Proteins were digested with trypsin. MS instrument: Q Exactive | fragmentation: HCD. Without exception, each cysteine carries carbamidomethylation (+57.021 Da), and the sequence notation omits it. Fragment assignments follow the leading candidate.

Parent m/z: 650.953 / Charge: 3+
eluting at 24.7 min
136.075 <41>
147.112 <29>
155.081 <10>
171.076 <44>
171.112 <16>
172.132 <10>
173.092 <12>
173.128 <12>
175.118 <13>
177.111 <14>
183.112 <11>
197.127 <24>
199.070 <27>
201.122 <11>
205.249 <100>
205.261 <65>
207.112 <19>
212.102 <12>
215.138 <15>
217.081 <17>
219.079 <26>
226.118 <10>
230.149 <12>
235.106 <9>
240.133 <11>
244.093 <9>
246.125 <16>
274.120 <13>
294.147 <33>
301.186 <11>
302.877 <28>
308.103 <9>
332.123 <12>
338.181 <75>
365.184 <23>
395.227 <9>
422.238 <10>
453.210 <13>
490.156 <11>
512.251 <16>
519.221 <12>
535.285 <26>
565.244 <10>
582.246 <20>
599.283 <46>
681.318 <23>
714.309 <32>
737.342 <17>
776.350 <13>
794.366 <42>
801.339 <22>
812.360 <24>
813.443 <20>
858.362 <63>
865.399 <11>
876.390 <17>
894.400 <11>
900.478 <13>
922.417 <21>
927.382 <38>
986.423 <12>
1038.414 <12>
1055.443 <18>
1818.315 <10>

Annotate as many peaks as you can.
y1 (147.11), y2 (294.15), y3 (365.18), y4 (512.25), y5 (599.28), y6 (714.31), y7 (801.34), y8 (858.36), y10 (986.42), b2 (171.11), b5 (565.24), b8 (894.40), y3-CH4SO (301.19), y5-CH4SO (535.29), y7-CH4SO (737.34), y8-CH4SO (794.37), y9-CH4SO (865.40), y10-CH4SO (922.42), b3-H2O (240.13), b8-H2O (876.39), a3 (230.15)

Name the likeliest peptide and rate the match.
{"LGSFCLSEAGAGSDSFAM(+15.99)K": 0.99}

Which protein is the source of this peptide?
Short/branched chain specific acyl-CoA dehydrogenase, mitochondrial (Acadsb, Q9DBL1), residues 171 to 189.

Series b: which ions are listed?
b2, b5 and b8.

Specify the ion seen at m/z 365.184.
Identity of m/z 365.184: y3 - the last 3 residues (AMK), charge 1+.

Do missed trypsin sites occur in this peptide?
None present.